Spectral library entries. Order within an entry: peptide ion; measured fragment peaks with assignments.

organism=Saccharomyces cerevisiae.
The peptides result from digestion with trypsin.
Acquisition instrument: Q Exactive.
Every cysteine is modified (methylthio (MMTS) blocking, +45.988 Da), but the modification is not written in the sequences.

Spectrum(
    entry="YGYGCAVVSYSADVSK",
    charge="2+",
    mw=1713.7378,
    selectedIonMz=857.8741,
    mz=np.array([120.08,129.10,136.08,175.12,193.10,216.13,221.09,234.15,238.12,276.10,278.06,278.11,333.21,334.10,339.13,370.09,377.13,396.10,426.69,448.24,483.23,498.15,519.27,524.20,537.25,605.26,606.31,623.27,760.28,769.37,771.88,955.47,1054.54,1056.53,1125.58,1252.63,1253.62,1274.57,1276.56,1331.59]),
    i=np.array([41,148,1000,41,147,38,212,183,42,50,62,38,130,42,46,93,47,45,173,118,39,44,51,48,56,38,218,50,42,144,187,562,301,40,182,116,221,98,44,165]),
    label=["","y1-H2O","Imm-Y","","a2","y2-H2O","b2","y2","","","int. GCA","int. GYG","y3","","","int. YGC","int. GCAV","","","y4","","","y5","","","","y6","","b7","y7","","y9","y10","","y11","","","y12","","y13"]
)
Conf.: very strong